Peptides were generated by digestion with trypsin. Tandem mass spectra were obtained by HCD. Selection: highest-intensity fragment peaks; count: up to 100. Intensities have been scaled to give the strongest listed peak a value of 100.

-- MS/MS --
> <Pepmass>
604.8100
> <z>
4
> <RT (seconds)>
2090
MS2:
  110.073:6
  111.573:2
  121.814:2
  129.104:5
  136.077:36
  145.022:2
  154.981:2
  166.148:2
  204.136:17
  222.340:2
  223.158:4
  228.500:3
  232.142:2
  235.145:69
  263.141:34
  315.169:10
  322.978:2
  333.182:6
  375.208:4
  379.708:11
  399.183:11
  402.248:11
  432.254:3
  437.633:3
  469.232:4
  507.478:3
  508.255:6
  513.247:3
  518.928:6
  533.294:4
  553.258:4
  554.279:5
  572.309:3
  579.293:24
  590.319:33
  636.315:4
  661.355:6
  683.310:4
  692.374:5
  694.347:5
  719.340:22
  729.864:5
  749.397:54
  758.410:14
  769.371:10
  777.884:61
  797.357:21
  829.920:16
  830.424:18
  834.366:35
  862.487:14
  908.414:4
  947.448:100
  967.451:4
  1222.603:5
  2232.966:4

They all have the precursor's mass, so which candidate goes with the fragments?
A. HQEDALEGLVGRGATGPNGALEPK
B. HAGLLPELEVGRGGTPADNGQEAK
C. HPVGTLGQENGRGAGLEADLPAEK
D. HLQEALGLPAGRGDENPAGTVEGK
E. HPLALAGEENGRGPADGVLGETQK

D, namely HLQEALGLPAGRGDENPAGTVEGK.

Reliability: probable, 90%
Fragment matches:
imm(H) 110.07
y1-H2O 129.10
y2 204.14
a2 223.16
y3-H2O 315.17
y3 333.18
b7++ 375.21
y8++ 379.71
y4 432.25
b4 508.26
y16+++ 518.93
y5 533.29
y6-H2O 572.31
b5 579.29
y6 590.32
y7 661.36
b6 692.37
b7 749.40
y8 758.41
y16-NH3++ 769.37
y16++ 777.88
b16++ 829.92
b16++ isotope 830.42
b8 862.49